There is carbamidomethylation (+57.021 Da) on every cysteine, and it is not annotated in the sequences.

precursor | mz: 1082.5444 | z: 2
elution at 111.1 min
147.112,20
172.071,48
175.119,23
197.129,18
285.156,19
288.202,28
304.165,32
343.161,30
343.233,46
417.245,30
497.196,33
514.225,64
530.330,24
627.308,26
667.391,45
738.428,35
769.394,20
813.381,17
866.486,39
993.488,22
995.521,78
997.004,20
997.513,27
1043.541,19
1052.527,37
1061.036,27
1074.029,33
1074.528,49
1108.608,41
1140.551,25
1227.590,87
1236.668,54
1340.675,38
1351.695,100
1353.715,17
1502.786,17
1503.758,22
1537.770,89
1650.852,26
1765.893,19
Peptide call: [Carbamyl]-QLNDLWDQIEQAHLELR - 99%
Elemental formula: C94H146N28O31 | Theoretical neutral mass: 2163.0709 Da
Interpreted peaks: y1 175.12 | y2 288.20 | y3 417.25 | y4 530.33 | y5 667.39 | y6 738.43 | y7 866.49 | y8 995.52 | y9 1108.61 | y10 1236.67 | y11 1351.70 | y12 1537.77 | y12^2+ 769.39 | y13 1650.85 | y14 1765.89 | y16^2+ 997.00 | b1 172.07 | b2 285.16 | b4 514.23 | b5 627.31 | b6 813.38 | b4-NH3 497.20 | precursor-NH3^2+ 1074.03 | internal-LND 343.16 | y16^2+ iso1 997.51 | precursor-NH3^2+ iso1 1074.53

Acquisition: The biological source of the sample is Homo sapiens. Sample conditions: strain: NB4; material: cells; medium: RPMI-1640; method: label-free nanoLC-MS/MS, Q Exactive, Top10 HCD. Digestion was done with trypsin. Fragmentation technique: HCD.